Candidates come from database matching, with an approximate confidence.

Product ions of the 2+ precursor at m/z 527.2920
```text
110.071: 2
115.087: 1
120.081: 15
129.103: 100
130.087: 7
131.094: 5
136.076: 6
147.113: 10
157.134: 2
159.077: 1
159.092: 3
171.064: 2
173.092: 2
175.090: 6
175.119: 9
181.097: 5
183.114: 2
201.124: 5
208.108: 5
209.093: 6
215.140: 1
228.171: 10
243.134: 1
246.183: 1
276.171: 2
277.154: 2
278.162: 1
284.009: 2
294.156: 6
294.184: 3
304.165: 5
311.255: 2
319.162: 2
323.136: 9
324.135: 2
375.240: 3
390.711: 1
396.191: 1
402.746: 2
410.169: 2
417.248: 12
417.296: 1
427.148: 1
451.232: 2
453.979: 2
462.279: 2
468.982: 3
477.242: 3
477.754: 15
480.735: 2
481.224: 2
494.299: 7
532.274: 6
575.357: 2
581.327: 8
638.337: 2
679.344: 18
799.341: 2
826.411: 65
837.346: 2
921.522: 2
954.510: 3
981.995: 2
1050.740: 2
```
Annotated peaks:
mz,ion
826.411,y6
679.344,y5
120.081,imm(F)
477.754,y7 2+
417.248,y3
228.171,b2
175.119,y1
532.274,y4
304.165,y2
954.510,y7
375.240,b3
410.169,internal FFD
Candidates, best first:
* VKFFDLER: 99%
Molecular formula: C50H76N12O13 | Precursor error: +3.8 ppm | Explained intensity: 39% | Backbone bonds with an ion: 7 of 7 | Protein's organism: Homo sapiens

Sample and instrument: Sample source (organism): Homo sapiens. Proteins were cut into peptides with trypsin. Fragmented by HCD.